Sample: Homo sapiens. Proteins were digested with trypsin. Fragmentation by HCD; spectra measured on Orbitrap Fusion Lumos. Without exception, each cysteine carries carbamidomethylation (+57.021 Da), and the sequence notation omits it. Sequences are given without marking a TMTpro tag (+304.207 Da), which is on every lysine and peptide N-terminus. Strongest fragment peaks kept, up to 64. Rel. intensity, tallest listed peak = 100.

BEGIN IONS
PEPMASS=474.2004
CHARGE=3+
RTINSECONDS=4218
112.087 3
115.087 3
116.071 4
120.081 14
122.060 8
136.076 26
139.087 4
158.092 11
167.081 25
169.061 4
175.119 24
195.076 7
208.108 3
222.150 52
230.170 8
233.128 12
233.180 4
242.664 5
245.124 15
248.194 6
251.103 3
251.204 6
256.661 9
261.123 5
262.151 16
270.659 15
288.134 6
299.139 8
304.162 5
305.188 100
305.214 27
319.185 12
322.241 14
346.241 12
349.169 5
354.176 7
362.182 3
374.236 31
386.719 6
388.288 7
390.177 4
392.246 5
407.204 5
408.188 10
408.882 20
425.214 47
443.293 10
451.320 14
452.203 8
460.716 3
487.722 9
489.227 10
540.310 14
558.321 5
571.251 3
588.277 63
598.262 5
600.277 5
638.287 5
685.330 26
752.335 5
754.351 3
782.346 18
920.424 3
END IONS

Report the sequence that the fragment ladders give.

Taking the precursor at m/z 474.2004 with its charge of 3+, we get a neutral mass of 1419.579 Da.

y series (read from the C-terminus; start 19.018, water plus a proton):
y1 175.119: +156.101 = R
y2 262.151: +87.032 = S
y3 425.214: +163.063 = Y
y4 588.277: +163.063 = Y
y5 685.330: +97.053 = P
From the last y ion to the intact peptide (MH+): 735.26 = an open gap

Sequence with mass gaps: {735.26}PYYSR.

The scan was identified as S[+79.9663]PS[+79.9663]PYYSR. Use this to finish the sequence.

735.26: [+304.2071]-S[+79.9663]PS[+79.9663], 735.257 by calculation
Peptide mass: 1419.580 Da (calculated).

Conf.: 99%
Explained peaks: 175.119 y(1); 262.151 y(2); 425.214 y(3); 588.277 y(4); 685.330 y(5); 158.092 y(1)-NH3; 245.124 y(2)-NH3; 407.204 y(3)-H2O; 408.188 y(3)-NH3; 571.251 y(4)-NH3; 754.351 y(6)-H3PO4; 638.287 b(3)-H3PO4; 112.087 Imm-R-NH3; 136.076 Imm-Y; 305.214 whole tag